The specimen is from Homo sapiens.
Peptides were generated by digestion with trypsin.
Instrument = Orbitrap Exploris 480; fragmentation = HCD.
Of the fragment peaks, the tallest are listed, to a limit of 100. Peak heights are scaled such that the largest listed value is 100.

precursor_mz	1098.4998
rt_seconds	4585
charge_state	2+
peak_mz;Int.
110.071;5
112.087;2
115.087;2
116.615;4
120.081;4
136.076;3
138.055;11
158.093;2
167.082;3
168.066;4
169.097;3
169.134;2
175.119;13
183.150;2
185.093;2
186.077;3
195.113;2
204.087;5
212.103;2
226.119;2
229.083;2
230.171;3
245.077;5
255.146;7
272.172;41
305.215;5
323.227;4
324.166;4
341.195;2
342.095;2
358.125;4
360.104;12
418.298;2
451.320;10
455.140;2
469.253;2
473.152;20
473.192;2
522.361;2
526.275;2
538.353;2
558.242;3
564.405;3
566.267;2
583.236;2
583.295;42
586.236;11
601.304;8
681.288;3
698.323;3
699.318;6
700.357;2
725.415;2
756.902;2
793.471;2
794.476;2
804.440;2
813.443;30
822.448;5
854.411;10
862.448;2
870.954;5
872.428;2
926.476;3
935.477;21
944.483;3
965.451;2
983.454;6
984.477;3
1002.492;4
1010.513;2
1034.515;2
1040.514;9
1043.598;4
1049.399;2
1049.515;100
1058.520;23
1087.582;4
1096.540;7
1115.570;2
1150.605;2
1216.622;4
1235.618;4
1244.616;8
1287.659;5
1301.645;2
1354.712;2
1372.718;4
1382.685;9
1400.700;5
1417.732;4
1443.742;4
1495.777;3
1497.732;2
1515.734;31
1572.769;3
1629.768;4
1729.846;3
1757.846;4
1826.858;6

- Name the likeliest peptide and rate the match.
    [Acetyl]-ADEDLIFRLEGVDGGQS[Phospho]PR	0.99

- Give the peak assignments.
  175.12,y1
272.17,y2
984.48,y17²⁺
229.08,b2
358.13,b3
473.15,b4
586.24,b5
699.32,b6
1002.49,b8
1115.57,b9
1244.62,b10
1301.65,b11
1400.70,b12
1515.73,b13
1572.77,b14
1629.77,b15
1757.85,b16
158.09,y1-NH3
255.15,y2-NH3
341.20,y3-H3PO4
469.25,y4-H3PO4
526.28,y5-H3PO4
583.30,y6-H3PO4
698.32,y7-H3PO4
854.41,y9-H3PO4
983.45,y10-H3PO4
1096.54,y11-H3PO4
700.36,y13-H3PO4²⁺
756.90,y14-H3PO4²⁺
813.44,y15-H3PO4²⁺
870.95,y16-H3PO4²⁺
935.48,y17-H3PO4²⁺
455.14,b4-H2O
1382.69,b12-H2O
1497.73,b13-H2O
1826.86,b17-H3PO4
558.24,a5
1087.58,a9
1216.62,a10
1372.72,a12
1729.85,a16
1049.52,prec-H3PO4²⁺
245.08,int. DE
342.10,int. DED-H2O
360.10,int. DED
112.09,immonium R-NH3
120.08,immonium F

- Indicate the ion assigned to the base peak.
  The ion prec-H3PO4²⁺ gives the peak at m/z 1049.515; it corresponds to the whole peptide after loss of phosphoric acid.